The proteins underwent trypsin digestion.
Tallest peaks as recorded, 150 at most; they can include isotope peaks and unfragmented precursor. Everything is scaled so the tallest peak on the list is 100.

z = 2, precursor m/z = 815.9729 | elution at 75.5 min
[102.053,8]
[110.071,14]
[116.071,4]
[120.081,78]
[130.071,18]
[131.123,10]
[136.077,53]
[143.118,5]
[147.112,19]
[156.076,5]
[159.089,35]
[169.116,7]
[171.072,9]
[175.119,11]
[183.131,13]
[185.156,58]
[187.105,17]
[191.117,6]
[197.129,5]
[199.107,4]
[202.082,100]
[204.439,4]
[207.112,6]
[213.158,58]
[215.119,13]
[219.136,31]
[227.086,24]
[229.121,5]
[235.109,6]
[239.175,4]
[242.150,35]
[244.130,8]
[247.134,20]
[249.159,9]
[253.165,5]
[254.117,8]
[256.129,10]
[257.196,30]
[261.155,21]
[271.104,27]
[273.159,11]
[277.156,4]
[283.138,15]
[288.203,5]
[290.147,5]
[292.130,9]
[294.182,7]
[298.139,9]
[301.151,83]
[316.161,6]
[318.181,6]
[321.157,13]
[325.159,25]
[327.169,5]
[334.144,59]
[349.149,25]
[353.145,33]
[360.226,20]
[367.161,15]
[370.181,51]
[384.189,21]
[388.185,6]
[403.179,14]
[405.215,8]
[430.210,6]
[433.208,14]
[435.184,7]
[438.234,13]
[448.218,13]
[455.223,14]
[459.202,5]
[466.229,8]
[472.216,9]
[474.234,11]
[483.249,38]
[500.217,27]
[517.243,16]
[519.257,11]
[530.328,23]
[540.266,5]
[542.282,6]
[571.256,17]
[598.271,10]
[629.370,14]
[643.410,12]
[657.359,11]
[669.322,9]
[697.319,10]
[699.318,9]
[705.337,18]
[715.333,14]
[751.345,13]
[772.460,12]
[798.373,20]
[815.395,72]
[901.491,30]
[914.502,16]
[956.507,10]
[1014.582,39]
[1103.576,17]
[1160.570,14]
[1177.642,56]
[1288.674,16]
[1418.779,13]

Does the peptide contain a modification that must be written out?
No modifications to list.

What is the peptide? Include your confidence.
- LVLQYLEELGIVNK	firm, 99%

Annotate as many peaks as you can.
- y1, 147.112
- y2, 261.155
- y3, 360.226
- y5, 530.328
- y6, 643.410
- y7, 772.460
- y8, 901.491
- y9, 1014.582
- y10, 1177.642
- y12, 1418.779
- b2, 213.158
- y2-NH3, 244.130
- y11-NH3, 1288.674
- immonium Y, 136.077

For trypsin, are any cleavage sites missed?
It has none.

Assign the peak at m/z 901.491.
The m/z 901.491 peak is y8, meaning the last 8 residues (EELGIVNK), charge 1+.

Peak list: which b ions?
b2.

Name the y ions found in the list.
y1, y2, y3, y5, y6, y7, y8, y9, y10 and y12.